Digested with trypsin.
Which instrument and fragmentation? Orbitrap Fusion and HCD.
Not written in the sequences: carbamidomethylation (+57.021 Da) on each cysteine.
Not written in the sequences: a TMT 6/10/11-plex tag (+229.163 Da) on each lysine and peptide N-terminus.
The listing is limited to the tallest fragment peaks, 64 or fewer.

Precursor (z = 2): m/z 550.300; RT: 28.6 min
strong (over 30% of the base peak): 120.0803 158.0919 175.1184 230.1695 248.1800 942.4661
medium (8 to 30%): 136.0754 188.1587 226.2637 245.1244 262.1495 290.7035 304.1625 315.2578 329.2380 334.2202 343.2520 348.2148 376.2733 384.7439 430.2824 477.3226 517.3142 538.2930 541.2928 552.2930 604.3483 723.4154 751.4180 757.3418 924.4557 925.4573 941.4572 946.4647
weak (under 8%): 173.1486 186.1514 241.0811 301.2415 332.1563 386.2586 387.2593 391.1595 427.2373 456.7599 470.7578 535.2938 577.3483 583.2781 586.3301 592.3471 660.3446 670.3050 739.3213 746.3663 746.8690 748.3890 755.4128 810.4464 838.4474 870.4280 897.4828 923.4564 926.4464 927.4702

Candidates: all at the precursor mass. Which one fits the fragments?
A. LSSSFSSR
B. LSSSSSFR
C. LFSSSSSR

A (LSSSFSSR).

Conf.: 0.90
Peak annotations:
230.1695,cleaved tag
175.1184,y1
120.0803,imm. F
158.0919,y1-NH3
604.3483,b4
757.3418,y7
541.2928,parent-H2O^2
245.1244,y2-NH3
751.4180,b5
343.2520,b1
315.2578,a1
430.2824,b2
723.4154,a5
517.3142,b3
262.1495,y2
332.1563,y3-NH3
838.4474,b6
670.3050,y6
583.2781,y5
586.3301,b4-H2O
810.4464,a6
739.3213,y7-H2O